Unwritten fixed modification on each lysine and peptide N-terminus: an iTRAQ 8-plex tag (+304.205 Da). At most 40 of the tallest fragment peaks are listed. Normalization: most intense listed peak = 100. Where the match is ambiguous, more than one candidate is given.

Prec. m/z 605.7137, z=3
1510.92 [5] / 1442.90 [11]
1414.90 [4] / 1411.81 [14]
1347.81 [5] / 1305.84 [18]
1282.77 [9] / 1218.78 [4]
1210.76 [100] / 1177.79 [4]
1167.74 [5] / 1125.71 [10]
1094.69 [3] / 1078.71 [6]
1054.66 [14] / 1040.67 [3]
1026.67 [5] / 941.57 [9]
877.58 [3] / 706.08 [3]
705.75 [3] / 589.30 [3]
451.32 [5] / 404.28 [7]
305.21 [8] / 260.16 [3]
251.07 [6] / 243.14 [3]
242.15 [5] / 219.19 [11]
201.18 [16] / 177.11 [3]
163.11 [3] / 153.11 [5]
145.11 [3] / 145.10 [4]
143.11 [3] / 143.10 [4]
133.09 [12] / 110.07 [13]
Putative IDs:
1. VIEKVQHIQL: very strong, 99%
Modified residues: only the fixed ones
Calculated mass: 1814.1239 Da
Mass error: -2.6 ppm
Share of listed intensity explained: 23%
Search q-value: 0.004
Protein: Fibrinogen alpha chain (FGA, P02671)
Position in protein: 145-154
Observed mass: 1814.119 Da
Order taken from the database: I2-K4, Q9-L10
Fragment matches: imm(H) (110.07); y2-H2O (242.15); y2-NH3 (243.14); y2 (260.16); cleaved tag (305.21); b1 (404.28); b4 (1078.71); b5 (1177.79); b6 (1305.84); a7 (1414.90); b7 (1442.90)

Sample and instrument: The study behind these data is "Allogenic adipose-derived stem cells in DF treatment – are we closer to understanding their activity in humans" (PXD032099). The material is from Homo sapiens. Conditions of this sample: material: wound scraping; clinical group: neuropathic diabetic foot ulcer. The proteins underwent trypsin digestion. MS/MS acquired on Q Exactive. The software merged each recognised isotope cluster into one peak at charge 1.